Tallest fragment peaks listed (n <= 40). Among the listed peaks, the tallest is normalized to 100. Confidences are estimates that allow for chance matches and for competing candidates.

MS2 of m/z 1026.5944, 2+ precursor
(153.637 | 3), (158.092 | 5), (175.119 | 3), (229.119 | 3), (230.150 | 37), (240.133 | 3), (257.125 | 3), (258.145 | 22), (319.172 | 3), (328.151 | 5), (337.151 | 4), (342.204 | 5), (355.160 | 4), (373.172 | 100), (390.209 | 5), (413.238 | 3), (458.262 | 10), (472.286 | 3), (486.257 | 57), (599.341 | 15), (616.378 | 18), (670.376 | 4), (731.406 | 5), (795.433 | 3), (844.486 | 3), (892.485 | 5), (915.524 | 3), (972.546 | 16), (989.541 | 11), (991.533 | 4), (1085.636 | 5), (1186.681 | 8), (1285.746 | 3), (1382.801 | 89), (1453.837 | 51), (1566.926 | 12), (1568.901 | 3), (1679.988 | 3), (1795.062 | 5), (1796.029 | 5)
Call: (cam)-TVDLIAPVTIGALDLIASGR - 75% or other - 25%
Observed mass: 2051.174 Da
Peak labels: 373.172 -> b3+, 1382.801 -> y14+, 486.257 -> b4+, 1453.837 -> y15+, 230.150 -> a2+, 258.145 -> b2+, 616.378 -> y6+, 972.546 -> y10+, 599.341 -> b5+, 1566.926 -> y16+, 458.262 -> a4+, 1186.681 -> y12+, 390.209 -> y4+, 342.204 -> DLI internal, 158.092 -> y1-NH3+, 731.406 -> y7+, 1085.636 -> y11+, 355.160 -> b3-H2O+, 670.376 -> b6+, 240.133 -> b2-H2O+, 413.238 -> DLIA internal, 229.119 -> DL internal, 844.486 -> y8+, 319.172 -> y3+, 175.119 -> y1+, 1285.746 -> y13+, 1679.988 -> y17+, 915.524 -> y9+

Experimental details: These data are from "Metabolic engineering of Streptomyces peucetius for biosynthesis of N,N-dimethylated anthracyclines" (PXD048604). The biological source of the sample is Streptomyces peucetius subsp. caesius. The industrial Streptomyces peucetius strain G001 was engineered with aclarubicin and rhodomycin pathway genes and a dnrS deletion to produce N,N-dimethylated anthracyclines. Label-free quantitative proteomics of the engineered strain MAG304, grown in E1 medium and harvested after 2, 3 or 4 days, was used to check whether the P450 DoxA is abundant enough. enzyme=trypsin. MS/MS on Q Exactive HF, fragmentation by HCD.